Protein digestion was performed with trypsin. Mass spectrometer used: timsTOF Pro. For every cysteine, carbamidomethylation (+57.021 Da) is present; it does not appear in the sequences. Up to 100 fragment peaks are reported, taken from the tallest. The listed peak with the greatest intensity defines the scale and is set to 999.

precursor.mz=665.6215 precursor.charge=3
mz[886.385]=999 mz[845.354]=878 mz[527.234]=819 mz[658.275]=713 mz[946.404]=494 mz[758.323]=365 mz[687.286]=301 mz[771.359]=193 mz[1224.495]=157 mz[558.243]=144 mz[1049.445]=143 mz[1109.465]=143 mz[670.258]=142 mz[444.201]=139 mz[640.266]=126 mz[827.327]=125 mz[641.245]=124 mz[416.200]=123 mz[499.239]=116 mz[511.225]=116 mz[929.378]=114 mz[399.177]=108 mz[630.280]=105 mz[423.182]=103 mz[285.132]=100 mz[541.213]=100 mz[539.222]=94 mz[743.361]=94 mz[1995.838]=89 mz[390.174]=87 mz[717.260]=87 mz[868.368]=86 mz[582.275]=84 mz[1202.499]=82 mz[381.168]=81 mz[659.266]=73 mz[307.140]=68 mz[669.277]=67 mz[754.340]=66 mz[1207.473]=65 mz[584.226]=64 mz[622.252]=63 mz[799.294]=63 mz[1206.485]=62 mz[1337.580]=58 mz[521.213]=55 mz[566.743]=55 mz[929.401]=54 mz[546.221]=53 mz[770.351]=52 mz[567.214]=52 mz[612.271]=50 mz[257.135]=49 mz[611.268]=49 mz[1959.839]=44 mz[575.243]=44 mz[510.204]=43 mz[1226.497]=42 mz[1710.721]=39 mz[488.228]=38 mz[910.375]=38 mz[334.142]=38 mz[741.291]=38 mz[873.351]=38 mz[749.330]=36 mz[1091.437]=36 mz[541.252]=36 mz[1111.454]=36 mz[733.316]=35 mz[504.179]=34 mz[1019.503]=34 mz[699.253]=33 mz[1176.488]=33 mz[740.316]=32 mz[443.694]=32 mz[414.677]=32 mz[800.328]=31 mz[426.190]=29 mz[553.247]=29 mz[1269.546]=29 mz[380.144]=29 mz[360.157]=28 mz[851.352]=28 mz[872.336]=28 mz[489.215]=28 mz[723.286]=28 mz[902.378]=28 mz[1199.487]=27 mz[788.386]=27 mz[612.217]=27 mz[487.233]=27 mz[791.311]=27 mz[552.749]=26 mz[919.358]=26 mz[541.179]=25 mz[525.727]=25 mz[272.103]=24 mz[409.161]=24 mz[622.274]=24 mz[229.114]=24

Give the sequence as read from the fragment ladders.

The precursor, m/z 665.6215 with charge state 3+, has neutral mass 1993.843 Da.

From a start of water plus a proton (19.018), the y ions read from the C-terminal end:
y2 307.140: +288.122 = a gap consistent with C(+57.02) + K
y3 444.201: +137.061 = H
y4 558.243: +114.042 = N
y5 687.286: +129.043 = E
y6 758.323: +71.037 = A
y7 845.354: +87.031 = S
y8 946.404: +101.050 = T
y9 1109.465: +163.061 = Y
y10 1224.495: +115.030 = D
y11 1337.580: +113.085 = L/I
y? 1710.721: +373.141 = a gap, not read here
Whole peptide (MH+) minus the last y ion: 284.13 = a gap consistent with F + H

Stepping through the b ions from the N-terminus, beginning from a proton (1.007):
b2 285.132: +284.125 = a gap consistent with F + H
b3 399.177: +114.045 = N
b4 527.234: +128.057 = Q
b5 658.275: +131.041 = M
b6 771.359: +113.084 = L/I
b7 886.385: +115.026 = D
b8 1049.445: +163.060 = Y

Together the steps give <gap 284.125>NQMLDYTSAENH<gap 288.122>, with each open stretch written as its mass. L stands for leucine or isoleucine, which have the same mass.

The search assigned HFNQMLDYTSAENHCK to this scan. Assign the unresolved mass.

HF accounts for the 284.125 gap (calc. 284.127).
C[+57.0215]K accounts for the 288.122 gap (calc. 288.126).
Peptide mass: 1993.841 Da (calculated).

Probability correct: 99%
Peak assignments: 257.14 a2; 285.13 b2; 307.14 y2; 360.16 internal MLD; 380.14 internal DYT; 381.17 b3-H2O; 390.17 internal FNQ; 399.18 b3; 423.18 y7²⁺; 426.19 y3-H2O; 443.69 b7²⁺; 444.20 y3; 487.23 internal NQML; 499.24 a4; 510.20 b4-NH3; 521.21 internal FNQM; 527.23 b4; 541.18 internal ENHC; 541.21 y4-NH3; 558.24 y4; 566.74 b9-H2O²⁺; 630.28 a5; 640.27 b5-H2O; 641.25 b5-NH3; 658.28 b5; 669.28 y5-H2O; 670.26 y5-NH3; 687.29 y5; 740.32 y6-H2O; 741.29 y6-NH3; 743.36 a6; 754.34 b6-NH3; 758.32 y6; 771.36 b6; 845.35 y7; 868.37 b7-H2O; 886.39 b7; 929.38 y8-NH3; 929.40 y15²⁺; 946.40 y8; 1049.45 b8; 1109.47 y9; 1206.49 y10-H2O; 1207.47 y10-NH3; 1224.50 y10; 1337.58 y11; 1710.72 y14